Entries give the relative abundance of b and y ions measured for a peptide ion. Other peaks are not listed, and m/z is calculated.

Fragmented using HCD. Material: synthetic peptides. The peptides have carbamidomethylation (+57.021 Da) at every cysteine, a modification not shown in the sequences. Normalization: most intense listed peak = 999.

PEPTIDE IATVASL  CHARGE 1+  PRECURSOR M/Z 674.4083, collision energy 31
132.102 44 y1
185.128 373 b2
219.134 329 y2
286.176 999 b3
290.171 143 y3
385.245 209 b4
389.239 77 y4
456.282 121 b5
490.287 66 y5

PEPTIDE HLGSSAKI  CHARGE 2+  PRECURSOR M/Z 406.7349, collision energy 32
132.102 270 y1
251.150 999 b2
260.197 400 y2
395.204 140 b4
482.236 180 b5
553.273 539 b6
562.320 310 y6
675.404 210 y7
681.368 210 b7

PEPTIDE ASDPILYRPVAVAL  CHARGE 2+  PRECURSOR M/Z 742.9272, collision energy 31
132.102 360 y1
159.076 80 b2
203.139 999 y2
274.103 180 b3
302.207 90 y3
371.156 310 b4
373.245 30 y4
458.748 30 b8++
484.240 250 b5
507.274 20 b9++
556.809 80 b10++
569.366 100 y6
592.327 270 b11++
597.324 240 b6
606.379 170 y11++
641.861 110 b12++
677.380 30 b13++
725.467 300 y7
760.388 70 b7
888.530 859 y8
916.489 230 b8
1001.614 789 y9
1112.610 140 b10
1114.698 170 y10
1183.647 509 b11
1211.751 360 y11
1282.715 440 b12
1326.778 50 y12
1353.753 100 b13

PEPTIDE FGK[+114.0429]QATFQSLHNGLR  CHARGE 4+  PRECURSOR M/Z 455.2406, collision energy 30
175.119 300 y1
205.097 140 b2
288.150 30 b4++
298.667 400 y5++
323.669 90 b5++
345.224 200 y3
355.209 140 y6++
357.861 50 y9+++
398.725 430 y7++
447.235 170 b3
459.267 639 y4
462.754 320 y8++
511.756 50 b8++
536.288 999 y9++
538.622 90 y13+++
575.294 120 b4
586.812 400 y10++
596.326 789 y5
622.331 310 y11++
646.331 110 b5
686.360 150 y12++
709.410 290 y6
747.378 130 b6
796.442 879 y7
924.501 220 y8

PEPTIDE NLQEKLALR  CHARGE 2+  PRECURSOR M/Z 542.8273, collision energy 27
175.119 210 y1
228.134 340 b2
288.203 90 y2
356.193 230 b3
359.240 240 y3
429.264 480 y7++
472.324 350 y4
485.235 140 b4
485.806 569 y8++
600.419 450 y5
613.330 30 b5
726.414 90 b6
729.462 719 y6
797.452 50 b7
857.520 999 y7
910.536 70 b8
970.604 20 y8

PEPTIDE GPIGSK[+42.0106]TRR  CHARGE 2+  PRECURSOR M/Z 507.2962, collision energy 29
155.081 999 b2
175.119 739 y1
268.166 220 b3
325.187 160 b4
345.206 50 y5++
373.717 230 y6++
430.259 180 y7++
432.268 40 y3
478.785 260 y8++
602.373 50 y4
689.405 50 y5
746.427 370 y6
839.473 579 b8
859.511 70 y7

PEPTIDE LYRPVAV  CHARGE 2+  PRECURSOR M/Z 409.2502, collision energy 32
118.086 759 y1
189.123 380 y2
265.658 40 b4++
277.155 70 b2
315.192 20 b5++
350.711 30 b6++
385.245 90 y4
433.256 500 b3
530.309 120 b4
541.346 659 y5
629.377 889 b5
700.414 839 b6
704.409 999 y6

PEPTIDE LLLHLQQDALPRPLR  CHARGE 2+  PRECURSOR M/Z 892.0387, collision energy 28
175.119 270 y1
227.175 80 b2
385.256 240 y3
477.318 230 b4
590.402 190 b5
638.410 190 y5
653.883 60 y11++
718.461 70 b6
722.413 320 y12++
751.494 80 y6
778.955 270 y13++
822.531 999 y7
846.520 130 b7
937.558 100 y8
961.547 929 b8
1032.584 90 b9
1145.668 140 b10
1193.675 110 y10
1306.759 70 y11
1398.822 120 b12
1608.958 160 b14

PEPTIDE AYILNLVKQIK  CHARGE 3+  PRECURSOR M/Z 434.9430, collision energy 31
147.113 160 y1
235.108 509 b2
260.197 30 y2
348.192 80 b3
364.755 40 y6++
421.777 250 y7++
478.319 549 y8++
516.350 340 y4
534.861 410 y9++
615.419 480 y5
688.403 30 b6
728.503 390 y6
842.546 999 y7
955.630 380 y8

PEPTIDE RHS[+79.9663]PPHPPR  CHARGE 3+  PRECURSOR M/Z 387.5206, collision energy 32
147.587 10 b2++
175.119 340 y1
185.116 100 y3++
253.645 80 y4++
272.172 130 y2
294.167 230 b2
302.172 70 y5++
350.698 140 y6++
369.224 999 y3
396.669 10 b6++
506.283 180 y4
603.336 140 y5
700.389 30 y6

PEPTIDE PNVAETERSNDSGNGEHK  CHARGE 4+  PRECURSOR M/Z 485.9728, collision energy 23
212.103 400 b2
311.171 200 b3
364.670 400 y7++
470.236 400 y4
544.240 400 y15+++
577.263 599 y16+++
584.279 200 y5
607.276 999 b11++
615.277 400 y17+++
641.300 200 y6
780.338 200 y14++
815.856 599 y15++

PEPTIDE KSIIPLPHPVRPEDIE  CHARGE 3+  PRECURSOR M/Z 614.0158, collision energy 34
148.060 940 y1
216.134 103 b2
261.145 264 y2
270.181 44 b5++
329.218 88 b3
442.302 206 b4
443.779 88 b8++
477.748 73 y8++
539.355 103 b5
546.278 103 y9++
594.804 558 y10++
602.267 44 y5
651.346 59 y11++
652.439 308 b6
699.872 617 y12++
749.492 73 b7
756.414 206 y13++
758.368 44 y6
790.451 88 b14++
812.956 44 y14++
856.473 191 y15++
886.551 44 b8
954.489 999 y8
1091.548 88 y9
1188.601 235 y10
1398.738 29 y12

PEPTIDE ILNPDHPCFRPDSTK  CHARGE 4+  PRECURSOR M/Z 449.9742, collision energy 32
147.113 140 y1
227.175 180 b2
248.160 30 y2
335.193 180 y3
341.218 20 b3
369.847 30 y9+++
415.533 140 y10+++
425.725 10 y7++
453.875 40 y11+++
474.224 30 b8++
486.226 529 y12+++
505.740 50 y8++
524.240 170 y13+++
547.272 80 y5
554.266 999 y9++
561.935 10 y14+++
622.796 759 y10++
680.309 180 y11++
703.373 20 y6
728.836 649 y12++
785.857 40 y13++
850.442 40 y7
1010.472 90 y8
1107.525 350 y9

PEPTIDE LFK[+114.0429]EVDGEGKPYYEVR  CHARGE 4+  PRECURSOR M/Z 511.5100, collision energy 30
175.119 120 y1
261.160 170 b2
274.187 170 y2
403.230 80 y3
413.708 240 y6++
438.210 40 y11+++
477.756 40 y7++
493.249 50 b12+++
503.298 70 b3
506.267 170 y8++
566.293 110 y4
570.788 70 y9++
594.960 60 y14+++
599.299 290 y10++
632.340 130 b4
643.983 110 y15+++
656.812 779 y11++
706.346 230 y12++
729.357 70 y5
770.868 110 y13++
826.409 999 y6
1011.526 40 y8